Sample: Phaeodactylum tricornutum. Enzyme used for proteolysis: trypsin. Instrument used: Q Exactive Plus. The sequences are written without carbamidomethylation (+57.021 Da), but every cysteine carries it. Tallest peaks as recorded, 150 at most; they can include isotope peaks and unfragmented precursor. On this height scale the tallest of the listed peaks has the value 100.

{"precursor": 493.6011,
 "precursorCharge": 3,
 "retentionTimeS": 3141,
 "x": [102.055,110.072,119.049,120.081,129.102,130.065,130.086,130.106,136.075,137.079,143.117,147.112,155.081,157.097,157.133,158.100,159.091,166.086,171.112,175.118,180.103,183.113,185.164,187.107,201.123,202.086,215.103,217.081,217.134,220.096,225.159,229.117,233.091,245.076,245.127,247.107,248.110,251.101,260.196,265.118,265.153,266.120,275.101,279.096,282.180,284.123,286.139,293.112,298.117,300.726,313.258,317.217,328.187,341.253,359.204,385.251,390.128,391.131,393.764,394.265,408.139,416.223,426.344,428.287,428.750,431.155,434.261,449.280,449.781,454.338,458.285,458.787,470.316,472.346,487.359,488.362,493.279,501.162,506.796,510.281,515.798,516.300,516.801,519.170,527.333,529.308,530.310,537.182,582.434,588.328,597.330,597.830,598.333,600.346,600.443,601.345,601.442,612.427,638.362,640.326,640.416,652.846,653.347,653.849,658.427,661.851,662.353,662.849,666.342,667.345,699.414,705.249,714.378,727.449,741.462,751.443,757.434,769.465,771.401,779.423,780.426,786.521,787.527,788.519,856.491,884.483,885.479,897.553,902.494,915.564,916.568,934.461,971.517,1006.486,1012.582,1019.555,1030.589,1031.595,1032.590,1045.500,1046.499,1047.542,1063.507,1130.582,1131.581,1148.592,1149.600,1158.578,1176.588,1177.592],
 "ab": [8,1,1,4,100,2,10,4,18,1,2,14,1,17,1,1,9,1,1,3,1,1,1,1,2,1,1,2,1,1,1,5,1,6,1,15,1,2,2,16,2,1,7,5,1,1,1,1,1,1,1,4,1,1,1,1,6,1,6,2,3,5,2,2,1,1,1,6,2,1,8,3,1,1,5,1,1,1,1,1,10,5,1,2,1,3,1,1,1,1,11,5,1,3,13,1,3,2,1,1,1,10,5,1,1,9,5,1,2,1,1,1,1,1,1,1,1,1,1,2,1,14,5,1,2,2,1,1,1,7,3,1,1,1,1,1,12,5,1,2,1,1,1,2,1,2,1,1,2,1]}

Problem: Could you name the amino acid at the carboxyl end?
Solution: The residue is lysine (K).

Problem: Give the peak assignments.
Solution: 147.112 is y_1 +K; 260.196 is y_2 +L; 317.217 is y_3 +G; 487.359 is y_4 +K[+42.0470]; 600.443 is y_5 +L; 300.726 is y_5++; 786.521 is y_6 +W; 393.764 is y_6++; 915.564 is y_7 +E; 458.285 is y_7++; 1030.589 is y_8 +D; 515.798 is y_8++; 597.330 is y_9++ +Y; 661.851 is y_10++ +E; 157.097 is b_2 +GV; 286.139 is b_3 +E; 130.086 is y_1-NH3; 385.251 is y_6-NH3++; 897.553 is y_7-H2O; 449.280 is y_7-H2O++; 1012.582 is y_8-H2O; 506.796 is y_8-H2O++; 588.328 is y_9-H2O++; 652.846 is y_10-H2O++; 129.102 is a_2; 143.117 is internal-GL-CO; 171.112 is internal-GL; 201.123 is internal-VE-CO; 217.081 is internal-DE-CO; 229.117 is internal-VE; 245.076 is internal-DE; 251.101 is internal-YD-CO; 265.118 is internal-EY-CO; 275.101 is internal-EY-H2O; 279.096 is internal-YD; 293.112 is internal-EY; 341.253 is internal-LK[+42.0470]G; 390.128 is internal-EYD-H2O; 408.139 is internal-EYD; 431.155 is internal-DEW; 454.338 is internal-LK[+42.0470]GL; 527.333 is internal-WLK[+42.0470]G; 537.182 is internal-EYDE; 102.055 is Imm-E; 136.075 is Imm-Y; 159.091 is Imm-W; 130.106 is a_2 iso1; 137.079 is Imm-Y iso1; 158.100 is b_2 iso1; 266.120 is internal-EY-CO iso1; 391.131 is internal-EYD-H2O iso1; 394.265 is y_6++ iso1; 449.781 is y_7-H2O++ iso1; 458.787 is y_7++ iso1; 488.362 is y_4 iso1; 516.300 is y_8++ iso1; 516.801 is y_8++ iso2; 597.830 is y_9++ iso1; 598.333 is y_9++ iso2; 601.442 is y_5 iso1; 653.347 is y_10-H2O++ iso1; 653.849 is y_10-H2O++ iso2; 662.353 is y_10++ iso1; 662.849 is y_10++ iso2; 787.527 is y_6 iso1; 916.568 is y_7 iso1; 1031.595 is y_8 iso1; 1032.590 is y_8 iso2

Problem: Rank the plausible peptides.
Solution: GVEYDEWLK[+42.0470]GLK (0.90)

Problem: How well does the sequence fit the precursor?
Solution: The calculated m/z comes out at 493.6012, for an error of -0.1 ppm.

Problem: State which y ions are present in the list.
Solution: y1, y2, y3, y4, y5, y6, y7, y8, y9 and y10.